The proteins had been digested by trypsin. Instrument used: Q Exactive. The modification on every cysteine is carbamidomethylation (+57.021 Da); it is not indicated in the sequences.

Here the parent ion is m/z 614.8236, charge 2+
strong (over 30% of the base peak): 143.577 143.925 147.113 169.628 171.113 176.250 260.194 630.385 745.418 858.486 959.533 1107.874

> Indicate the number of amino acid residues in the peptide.
Residue count: 12.

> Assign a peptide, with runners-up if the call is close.
1. GDPTLDAGELLK, probability 99%

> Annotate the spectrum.
147.11 y1+, 260.19 y2+, 630.39 y6+, 745.42 y7+, 858.49 y8+, 959.53 y9+

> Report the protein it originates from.
Alkyl hydroperoxide reductase C (ahpC, P9WQB7), residues 181 to 192.

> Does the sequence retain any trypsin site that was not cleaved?
No, none.